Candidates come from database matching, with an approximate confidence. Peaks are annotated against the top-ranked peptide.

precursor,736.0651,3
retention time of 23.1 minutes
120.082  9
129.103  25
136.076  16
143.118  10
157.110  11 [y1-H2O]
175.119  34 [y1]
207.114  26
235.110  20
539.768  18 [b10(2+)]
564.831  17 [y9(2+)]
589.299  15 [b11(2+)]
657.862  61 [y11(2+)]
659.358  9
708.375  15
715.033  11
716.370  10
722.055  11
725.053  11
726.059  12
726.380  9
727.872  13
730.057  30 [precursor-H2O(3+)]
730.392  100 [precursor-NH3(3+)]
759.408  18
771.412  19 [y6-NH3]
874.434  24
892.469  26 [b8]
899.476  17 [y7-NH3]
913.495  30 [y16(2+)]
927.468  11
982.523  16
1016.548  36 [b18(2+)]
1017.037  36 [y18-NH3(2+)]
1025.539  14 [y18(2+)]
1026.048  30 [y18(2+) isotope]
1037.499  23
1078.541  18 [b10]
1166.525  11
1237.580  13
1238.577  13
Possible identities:
1. RSHPLSVDGEVLQSIRQER, 0.90
Mods: none
Chemical formula: C92H156N32O31
Calculated monoisotopic mass: 2205.1614 Da
Mass error: +5.5 ppm
Intensity explained: 60%
Bonds covered: 6 of 18
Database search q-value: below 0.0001
From protein: UPF0042 nucleotide-binding protein (SAMN02745219_00585, A0A1M6C3S6)
Observed mass: 2205.173 Da
Order taken from the database: S2-H3, P4-D8, G9-E10, L12-E18

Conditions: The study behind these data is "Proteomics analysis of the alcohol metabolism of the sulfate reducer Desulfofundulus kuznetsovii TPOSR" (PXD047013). organism=Desulfofundulus sp. TPOSR. The sample: strain: TPOSR (DSM 110707); genome: GCF_011393055.1; material: cells; treatment: lactate (20 mM) as electron donor; time: mid-exponential phase. The protease here was trypsin. The instrument was Orbitrap Exploris 480, and the fragmentation method was HCD.